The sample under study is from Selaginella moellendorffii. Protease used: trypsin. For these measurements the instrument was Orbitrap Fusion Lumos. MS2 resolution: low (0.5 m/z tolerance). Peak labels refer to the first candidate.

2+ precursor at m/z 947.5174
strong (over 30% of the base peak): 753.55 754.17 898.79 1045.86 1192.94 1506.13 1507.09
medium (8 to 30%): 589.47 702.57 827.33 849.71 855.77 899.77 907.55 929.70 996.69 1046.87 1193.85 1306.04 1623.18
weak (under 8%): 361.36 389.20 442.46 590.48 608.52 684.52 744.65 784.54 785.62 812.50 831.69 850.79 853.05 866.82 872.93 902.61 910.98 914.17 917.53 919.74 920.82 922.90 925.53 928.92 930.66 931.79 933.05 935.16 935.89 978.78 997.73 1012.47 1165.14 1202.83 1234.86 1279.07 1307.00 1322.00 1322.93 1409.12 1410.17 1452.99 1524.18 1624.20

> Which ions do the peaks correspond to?
442.46 = y4, 589.47 = y5 +F, 898.79 = y8 +PVL, 1045.86 = y9 +F, 1192.94 = y10 +F, 1322.00 = y11 +E, 1409.12 = y12 +S, 1506.13 = y13 +P, 753.55 = y13^2, 827.33 = y14^2 +F, 855.77 = y15^2 +G, 849.71 = b8, 996.69 = b9 +F, 1306.04 = b12 +PVL, 1452.99 = b13 +F, 1524.18 = b14 +A, 1623.18 = b15 +V, 684.52 = b7-H2O, 831.69 = b8-H2O, 978.78 = b9-H2O, 361.36 = a4, 702.57 = b7 or y6, 850.79 = b8+i, 899.77 = y8+i, 997.73 = b9+i, 1046.87 = y9+i, 1193.85 = y10+i, 1307.00 = b12+i, 1322.93 = y11+i, 1410.17 = y12+i, 1507.09 = y13+i, 1624.20 = b15+i

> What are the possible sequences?
#1 ALGFPSEFFPVLFAVPR 0.99

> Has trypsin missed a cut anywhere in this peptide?
There are none.

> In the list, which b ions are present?
b8, b9, b12, b13, b14 and b15.

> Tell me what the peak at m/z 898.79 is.
Ion y8 is the peak at m/z 898.79: the last 8 residues (PVLFAVPR), charge 1+.